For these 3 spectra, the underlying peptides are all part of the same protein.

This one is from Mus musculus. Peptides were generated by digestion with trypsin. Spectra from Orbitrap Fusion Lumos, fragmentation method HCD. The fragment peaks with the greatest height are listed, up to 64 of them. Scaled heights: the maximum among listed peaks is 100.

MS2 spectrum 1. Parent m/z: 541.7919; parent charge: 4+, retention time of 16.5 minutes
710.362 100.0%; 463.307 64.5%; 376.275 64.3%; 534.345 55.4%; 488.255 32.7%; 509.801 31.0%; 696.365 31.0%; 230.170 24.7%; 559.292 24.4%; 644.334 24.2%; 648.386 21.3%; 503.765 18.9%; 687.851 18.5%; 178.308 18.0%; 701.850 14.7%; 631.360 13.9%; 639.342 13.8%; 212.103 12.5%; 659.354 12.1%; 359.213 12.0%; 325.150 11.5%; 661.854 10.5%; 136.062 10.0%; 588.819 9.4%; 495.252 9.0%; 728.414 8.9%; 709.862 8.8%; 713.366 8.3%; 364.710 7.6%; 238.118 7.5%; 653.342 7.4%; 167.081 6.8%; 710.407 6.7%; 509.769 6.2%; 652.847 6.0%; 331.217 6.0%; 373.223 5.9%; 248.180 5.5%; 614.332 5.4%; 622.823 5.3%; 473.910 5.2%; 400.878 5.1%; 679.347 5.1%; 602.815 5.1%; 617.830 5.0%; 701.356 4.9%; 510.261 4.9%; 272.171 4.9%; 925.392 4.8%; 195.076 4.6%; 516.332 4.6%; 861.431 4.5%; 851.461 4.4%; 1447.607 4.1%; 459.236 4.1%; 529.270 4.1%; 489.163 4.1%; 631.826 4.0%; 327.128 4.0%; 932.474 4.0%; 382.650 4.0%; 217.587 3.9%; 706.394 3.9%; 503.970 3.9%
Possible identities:
* [+229.1629]-EEAPGHRPTTNPNASK[+229.1629], 99%
Interpreted peaks: y1 (376.275); y2 (463.307); y3 (534.345); y4 (648.386); y5(2+) (373.223); b1 (359.213); b2 (488.255); b3 (559.292); b5 (713.366); b7(2+) (503.765); b9(2+) (602.815); b10(2+) (653.342); b11(2+) (710.362); b11(3+) (473.910); y3-H2O (516.332); y4-NH3 (631.360); y5-NH3 (728.414); y5-NH3(2+) (364.710); b7-NH3(2+) (495.252); b10-H2O(2+) (644.334); b11-H2O(2+) (701.356); b11-NH3(2+) (701.850); a1 (331.217); int NP (212.103); tag ion (230.170)

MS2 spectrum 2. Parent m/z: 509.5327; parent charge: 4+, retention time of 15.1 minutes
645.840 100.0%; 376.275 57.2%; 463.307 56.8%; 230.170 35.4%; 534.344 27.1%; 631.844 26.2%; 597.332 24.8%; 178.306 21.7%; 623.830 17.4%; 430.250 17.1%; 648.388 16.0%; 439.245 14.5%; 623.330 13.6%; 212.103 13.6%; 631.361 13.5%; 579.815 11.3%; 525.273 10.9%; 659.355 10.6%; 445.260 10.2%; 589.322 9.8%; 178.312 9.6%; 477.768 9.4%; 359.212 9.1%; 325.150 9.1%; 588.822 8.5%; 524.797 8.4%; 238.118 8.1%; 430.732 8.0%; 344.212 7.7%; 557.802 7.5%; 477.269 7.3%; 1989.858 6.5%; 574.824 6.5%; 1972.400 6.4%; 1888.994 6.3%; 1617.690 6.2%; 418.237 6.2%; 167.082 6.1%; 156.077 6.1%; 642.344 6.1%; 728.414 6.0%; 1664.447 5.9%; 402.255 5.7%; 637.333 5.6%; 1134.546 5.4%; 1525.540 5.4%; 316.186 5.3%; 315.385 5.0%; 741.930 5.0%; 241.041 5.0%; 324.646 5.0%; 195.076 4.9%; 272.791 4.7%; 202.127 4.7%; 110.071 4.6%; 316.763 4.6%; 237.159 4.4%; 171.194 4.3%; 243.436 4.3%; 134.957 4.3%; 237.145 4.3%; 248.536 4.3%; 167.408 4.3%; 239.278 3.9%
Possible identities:
* [+229.1629]-EAPGHRPTTNPNASK[+229.1629], 99%
Interpreted peaks: y1 (376.275); y2 (463.307); y3 (534.344); y4 (648.388); y9(2+) (579.815); b1 (359.212); b2 (430.250); b6(2+) (439.245); b9(2+) (588.822); b10(2+) (645.840); y4-NH3 (631.361); y4-NH3(2+) (316.186); y5-NH3 (728.414); b6-NH3(2+) (430.732); b10-NH3(2+) (637.333); a2 (402.255); int NP (212.103); H immonium (110.071); tag ion (230.170); b9(2+)+i (589.322)

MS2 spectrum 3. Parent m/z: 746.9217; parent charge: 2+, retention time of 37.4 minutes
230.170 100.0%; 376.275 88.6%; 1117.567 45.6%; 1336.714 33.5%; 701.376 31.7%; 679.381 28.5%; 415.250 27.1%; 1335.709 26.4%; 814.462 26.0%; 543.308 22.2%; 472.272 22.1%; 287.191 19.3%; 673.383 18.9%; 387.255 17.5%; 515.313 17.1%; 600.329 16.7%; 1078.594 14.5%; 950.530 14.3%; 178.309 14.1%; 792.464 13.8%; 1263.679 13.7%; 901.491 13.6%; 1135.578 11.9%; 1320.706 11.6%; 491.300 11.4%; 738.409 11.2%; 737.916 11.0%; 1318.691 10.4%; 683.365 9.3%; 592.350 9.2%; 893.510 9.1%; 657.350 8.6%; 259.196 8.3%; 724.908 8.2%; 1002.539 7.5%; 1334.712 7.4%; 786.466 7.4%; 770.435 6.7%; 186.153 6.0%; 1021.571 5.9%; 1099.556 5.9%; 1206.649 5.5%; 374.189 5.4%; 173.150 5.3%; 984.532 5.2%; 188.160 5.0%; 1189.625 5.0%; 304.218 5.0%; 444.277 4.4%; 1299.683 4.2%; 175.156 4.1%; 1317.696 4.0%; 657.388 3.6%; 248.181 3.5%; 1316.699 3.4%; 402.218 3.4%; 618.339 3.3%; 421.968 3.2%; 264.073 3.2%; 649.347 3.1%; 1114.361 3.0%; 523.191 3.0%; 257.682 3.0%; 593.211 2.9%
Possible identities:
* [+229.1629]-GQGAGTLSTDK[+229.1629], 99%
Interpreted peaks: y1 (376.275); y2 (491.300); y3 (592.350); y4 (679.381); y5 (792.464); y6 (893.510); y7 (950.530); y8 (1021.571); y9 (1078.594); y10 (1206.649); b1 (287.191); b2 (415.250); b3 (472.272); b4 (543.308); b5 (600.329); b6 (701.376); b7 (814.462); b8 (901.491); b9 (1002.539); b10 (1117.567); y10-NH3 (1189.625); b6-H2O (683.365); b9-H2O (984.532); b10-H2O (1099.556); a1 (259.196); a2 (387.255); a3 (444.277); a4 (515.313); a6 (673.383); a7 (786.466); p-H2O(2+) (737.916); p-NH3(2+) (738.409); tag ion (230.170)

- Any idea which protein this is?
  Cysteine and glycine-rich protein 1 (Csrp1, P97315).

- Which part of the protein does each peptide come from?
  GQGAGTLSTDK (74-84), EEAPGHRPTTNPNASK (93-108), EAPGHRPTTNPNASK (94-108).

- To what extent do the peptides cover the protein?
  Sequence coverage: 27/193 residues, 14%.